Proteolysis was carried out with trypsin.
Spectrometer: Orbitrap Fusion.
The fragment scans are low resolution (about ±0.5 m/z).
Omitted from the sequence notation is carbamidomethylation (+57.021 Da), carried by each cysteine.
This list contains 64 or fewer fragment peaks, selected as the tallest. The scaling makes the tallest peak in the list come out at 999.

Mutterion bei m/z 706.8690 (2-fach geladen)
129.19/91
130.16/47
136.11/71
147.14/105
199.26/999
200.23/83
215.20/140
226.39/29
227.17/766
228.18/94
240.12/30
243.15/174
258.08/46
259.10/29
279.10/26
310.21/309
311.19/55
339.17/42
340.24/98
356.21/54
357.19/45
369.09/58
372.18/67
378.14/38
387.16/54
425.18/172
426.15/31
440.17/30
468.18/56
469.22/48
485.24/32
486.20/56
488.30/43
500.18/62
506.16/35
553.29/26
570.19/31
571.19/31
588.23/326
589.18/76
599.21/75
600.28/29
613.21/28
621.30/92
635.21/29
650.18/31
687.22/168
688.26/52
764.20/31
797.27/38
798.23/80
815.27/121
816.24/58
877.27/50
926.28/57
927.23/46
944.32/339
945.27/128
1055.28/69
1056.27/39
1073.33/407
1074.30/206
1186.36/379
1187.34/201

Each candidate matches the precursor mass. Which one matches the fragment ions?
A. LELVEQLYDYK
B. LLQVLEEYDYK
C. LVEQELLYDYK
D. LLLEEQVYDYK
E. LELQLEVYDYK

Best fit: D
The number of matched b and y ions is 7 for A, 7 for B, 6 for C, 13 for D and 9 for E.

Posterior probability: 99%
Peak annotations:
y1-H2O	129.19
imm. Y	136.11
y1	147.14
a2	199.26
b2	227.17
y2	310.21
b3	340.24
y3	425.18
y3 isotope	426.15
y4	588.23
y4 isotope	589.18
y5	687.22
y5 isotope	688.26
y6-H2O	797.27
y6	815.27
y6 isotope	816.24
y7-H2O	926.28
y7	944.32
y7 isotope	945.27
y8-H2O	1055.28
y8-H2O isotope	1056.27
y8	1073.33
y8 isotope	1074.30
y9	1186.36
y9 isotope	1187.34